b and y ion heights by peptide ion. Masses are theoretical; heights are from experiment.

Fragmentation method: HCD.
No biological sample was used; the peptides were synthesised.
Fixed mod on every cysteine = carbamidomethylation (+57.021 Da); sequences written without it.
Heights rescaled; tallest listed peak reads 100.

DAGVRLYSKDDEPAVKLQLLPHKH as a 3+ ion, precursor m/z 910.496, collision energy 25
156.077, 78 y1 / 284.172, 27 y2 / 421.231, 5 y3 / 499.262, 3 b5 / 518.283, 100 y4 /
557.348, 5 y9²⁺ / 610.799, 5 b11²⁺ / 631.367, 22 y5 / 675.320, 16 b12²⁺ / 690.927, 57 y12²⁺ /
723.847, 8 b13²⁺ / 744.452, 14 y6 / 755.449, 54 y13²⁺ / 759.365, 14 b14²⁺ / 775.410, 8 b7 /
808.899, 38 b15²⁺ / 812.962, 19 y14²⁺ / 870.476, 8 y15²⁺ / 872.510, 78 y7 / 929.489, 35 b17²⁺ /
985.594, 24 y8 / 990.537, 5 b9 / 993.518, 24 b18²⁺ / 1050.060, 27 b19²⁺ / 1105.564, 14 b10 /
1106.602, 95 b20²⁺ / 1113.689, 11 y9 / 1155.129, 8 b21²⁺ / 1220.591, 24 b11 / 1223.658, 19 b22²⁺ /
1287.706, 38 b23²⁺ / 1349.633, 14 b12

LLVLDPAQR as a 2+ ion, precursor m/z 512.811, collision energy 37
175.119, 5 y1 / 227.175, 31 b2 / 236.137, 2 y4²⁺ / 326.244, 4 b3 / 471.267, 100 y4 /
586.294, 8 y5 / 699.378, 10 y6 / 798.447, 13 y7 / 911.531, 2 y8

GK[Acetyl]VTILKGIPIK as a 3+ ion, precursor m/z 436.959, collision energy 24
147.113, 7 y1 / 228.134, 25 b2 / 327.203, 4 b3 / 328.229, 4 y6²⁺ / 357.250, 9 y3 /
384.771, 3 y7²⁺ / 428.250, 1 b4 / 441.313, 7 y8²⁺ / 476.813, 1 b9²⁺ / 491.837, 25 y9²⁺ /
525.340, 2 b10²⁺ / 527.355, 10 y5 / 541.371, 100 y10²⁺ / 626.424, 2 y11²⁺ / 655.450, 7 y6 /
768.534, 6 y7 / 839.535, 2 b8 / 881.618, 3 y8 / 952.619, 2 b9

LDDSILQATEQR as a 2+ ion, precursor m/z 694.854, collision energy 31
175.119, 12 y1 / 229.118, 16 b2 / 303.178, 16 y2 / 344.145, 14 b3 / 423.227, 1 y7²⁺ /
431.177, 24 b4 / 432.220, 6 y3 / 533.268, 22 y4 / 544.261, 9 b5 / 604.305, 40 y5 /
657.345, 2 b6 / 732.363, 57 y6 / 785.404, 2 b7 / 845.448, 100 y7 / 958.532, 17 y8 /
1045.564, 13 y9 / 1160.591, 13 y10 / 1275.618, 10 y11

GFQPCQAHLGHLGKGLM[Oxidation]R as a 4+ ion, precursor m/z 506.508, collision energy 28
175.119, 1 y1 / 205.097, 9 b2 / 333.156, 4 b3 / 395.734, 2 y7²⁺ / 435.238, 1 y3 /
464.263, 1 y8²⁺ / 478.598, 1 y13³⁺ / 492.260, 3 y4 / 531.942, 6 y14³⁺ / 549.316, 4 y10²⁺ /
564.292, 100 y15³⁺ / 617.846, 4 y11²⁺ / 653.364, 4 y12²⁺ / 677.376, 7 y6 / 717.393, 7 y13²⁺ /
790.460, 2 y7 / 797.409, 6 y14²⁺